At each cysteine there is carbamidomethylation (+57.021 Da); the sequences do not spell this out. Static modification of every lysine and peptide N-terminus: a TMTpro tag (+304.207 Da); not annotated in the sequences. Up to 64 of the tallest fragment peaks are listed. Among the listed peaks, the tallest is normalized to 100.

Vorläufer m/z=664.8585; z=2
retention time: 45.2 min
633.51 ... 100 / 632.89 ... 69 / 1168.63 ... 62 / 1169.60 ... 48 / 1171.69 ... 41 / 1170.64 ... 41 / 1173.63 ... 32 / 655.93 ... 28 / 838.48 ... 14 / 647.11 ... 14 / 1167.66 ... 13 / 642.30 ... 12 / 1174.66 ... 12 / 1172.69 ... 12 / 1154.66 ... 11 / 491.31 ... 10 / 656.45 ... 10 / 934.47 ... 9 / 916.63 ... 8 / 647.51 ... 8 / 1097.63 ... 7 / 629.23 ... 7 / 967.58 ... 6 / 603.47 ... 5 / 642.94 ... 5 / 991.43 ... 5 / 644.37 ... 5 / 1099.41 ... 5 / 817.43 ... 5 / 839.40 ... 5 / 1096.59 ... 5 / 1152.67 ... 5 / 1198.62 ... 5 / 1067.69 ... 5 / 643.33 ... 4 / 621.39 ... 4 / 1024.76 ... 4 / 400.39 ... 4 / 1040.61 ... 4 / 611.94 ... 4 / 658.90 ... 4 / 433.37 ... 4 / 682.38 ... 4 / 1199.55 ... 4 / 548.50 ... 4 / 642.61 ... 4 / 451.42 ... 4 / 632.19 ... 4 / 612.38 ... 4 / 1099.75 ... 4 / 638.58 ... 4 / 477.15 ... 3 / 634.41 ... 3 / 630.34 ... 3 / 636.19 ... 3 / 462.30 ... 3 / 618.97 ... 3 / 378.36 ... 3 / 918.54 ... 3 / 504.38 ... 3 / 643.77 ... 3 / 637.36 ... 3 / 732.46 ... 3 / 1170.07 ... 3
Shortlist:
1. GEGVSTVGYR | 0.90
Molecular formula: C51[13C]7H94N14[15N]2O19
Monoisotopic mass: 1327.7057 Da
Matched intensity: 17%
Bonds covered: 7 of 9
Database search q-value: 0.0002
From protein: Thyroid transcription factor 1-associated protein 26 (CCDC59, Q9P031)
Location: 19-28
Organism: Homo sapiens
Stretches of unproven order: S5-V7
Annotated peaks: 491.31 (b2) | 548.50 (b3) | 647.11 (b4) | 655.93 (precursor-H2O²⁺) | 682.38 (y6) | 817.43 (b6-H2O) | 838.48 (y8) | 839.40 (y8 isotope) | 916.63 (b7-H2O) | 934.47 (b7) | 967.58 (y9) | 991.43 (b8) | 1154.66 (b9)

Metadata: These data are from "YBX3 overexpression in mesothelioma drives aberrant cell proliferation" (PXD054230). The origin of the sample is Homo sapiens. Recorded for this sample: material: cultured cells; extract: OOPS interface (RNA-bound proteins); mixed conditions: mesothelioma patient-derived cell lines 7T, 8T, 13T and healthy primary control cells. The proteins had been digested by trypsin. Instrument and fragmentation method: Orbitrap Fusion Lumos, CID. Fragments were measured at unit resolution, so match them within 0.5 m/z.